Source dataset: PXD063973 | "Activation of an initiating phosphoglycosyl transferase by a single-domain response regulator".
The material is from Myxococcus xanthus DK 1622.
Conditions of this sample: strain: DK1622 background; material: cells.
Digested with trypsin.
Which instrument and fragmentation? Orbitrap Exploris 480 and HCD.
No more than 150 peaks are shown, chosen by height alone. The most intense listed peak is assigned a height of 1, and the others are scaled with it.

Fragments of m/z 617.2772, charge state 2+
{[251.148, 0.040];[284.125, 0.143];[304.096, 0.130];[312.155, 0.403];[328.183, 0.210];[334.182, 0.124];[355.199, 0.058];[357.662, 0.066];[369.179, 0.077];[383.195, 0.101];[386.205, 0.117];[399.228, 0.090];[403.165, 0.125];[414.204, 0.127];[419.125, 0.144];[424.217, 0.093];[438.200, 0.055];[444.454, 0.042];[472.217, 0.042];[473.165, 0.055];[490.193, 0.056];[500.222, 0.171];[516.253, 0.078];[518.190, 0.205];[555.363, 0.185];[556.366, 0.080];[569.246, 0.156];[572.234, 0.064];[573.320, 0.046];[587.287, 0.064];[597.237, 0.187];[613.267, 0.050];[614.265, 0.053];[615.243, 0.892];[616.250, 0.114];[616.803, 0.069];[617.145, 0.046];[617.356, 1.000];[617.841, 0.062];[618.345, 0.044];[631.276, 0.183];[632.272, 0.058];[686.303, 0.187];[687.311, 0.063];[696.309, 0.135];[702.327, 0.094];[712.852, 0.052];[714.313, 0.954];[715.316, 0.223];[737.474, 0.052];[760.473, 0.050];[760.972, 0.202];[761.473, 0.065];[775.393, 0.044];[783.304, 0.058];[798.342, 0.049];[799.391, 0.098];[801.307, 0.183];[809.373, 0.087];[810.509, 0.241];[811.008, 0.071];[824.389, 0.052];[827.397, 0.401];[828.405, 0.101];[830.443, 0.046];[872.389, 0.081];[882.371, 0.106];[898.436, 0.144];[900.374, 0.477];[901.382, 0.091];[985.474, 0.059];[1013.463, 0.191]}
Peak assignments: b9 900.374; b10 1013.463; b8 801.307; b3 284.125; y3 334.182; b9-H2O 882.371; b4 383.195; b9 iso1 901.382; a9 872.389; a10 985.474; b8-H2O 783.304; a4 355.199
Candidate: GEPVDGMDVLAM
Certainty: 0.75
Neutral mass: 1232.540 Da